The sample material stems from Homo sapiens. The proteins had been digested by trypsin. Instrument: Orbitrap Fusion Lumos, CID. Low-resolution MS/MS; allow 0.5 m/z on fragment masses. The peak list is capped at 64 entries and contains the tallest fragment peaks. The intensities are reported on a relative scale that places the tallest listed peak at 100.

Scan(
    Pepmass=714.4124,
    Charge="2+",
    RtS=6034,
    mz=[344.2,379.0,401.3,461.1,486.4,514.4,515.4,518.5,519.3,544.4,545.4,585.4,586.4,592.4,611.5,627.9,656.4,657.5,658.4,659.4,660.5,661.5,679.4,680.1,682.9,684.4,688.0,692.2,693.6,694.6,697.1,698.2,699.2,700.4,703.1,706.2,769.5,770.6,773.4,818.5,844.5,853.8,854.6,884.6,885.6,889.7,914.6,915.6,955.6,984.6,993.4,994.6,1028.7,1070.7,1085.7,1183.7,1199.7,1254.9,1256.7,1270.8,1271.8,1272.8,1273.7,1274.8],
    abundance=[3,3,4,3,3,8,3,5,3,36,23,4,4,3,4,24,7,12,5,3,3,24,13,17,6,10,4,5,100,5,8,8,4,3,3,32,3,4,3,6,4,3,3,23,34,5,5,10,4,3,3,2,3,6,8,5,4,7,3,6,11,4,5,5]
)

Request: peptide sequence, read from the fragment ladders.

The precursor at m/z 714.4124, charge 2+, has a neutral mass of 1426.810 Da.

b series (read from the N-terminus; start 1.007, a proton):
b1 344.2: +343.2 = N with the terminal +229.16
b2 401.3: +57.1 = G
b3 514.4: +113.1 = L/I
b4 585.4: +71.0 = A
b5 656.4: +71.0 = A
b6 769.5: +113.1 = L/I
b7 884.6: +115.1 = D
b8 955.6: +71.0 = A
Between the last b ion and the whole peptide (MH+ - H2O): 454.2 = a gap that may be K(+229.16) + P (this step gives no order)

That gives (tmt)-NGLAALDA{454.2}; these steps do not settle the rest. Any L could be I.

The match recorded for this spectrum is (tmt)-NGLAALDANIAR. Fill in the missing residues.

The gap of 454.2 is NIAR, calculated 454.265.
Whole peptide: calculated 1426.810 Da, measured 1426.810.

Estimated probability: 99%
Explained peaks:
| m/z | ion |
|---|---|
| 344.2 | b1+ |
| 401.3 | b2+ |
| 486.4 | a3+ |
| 514.4 | b3+ |
| 515.4 | b3+ iso1 |
| 544.4 | y5+ |
| 585.4 | b4+ |
| 656.4 | b5+ |
| 769.5 | b6+ |
| 884.6 | b7+ |
| 914.6 | y9+ |
| 955.6 | b8+ |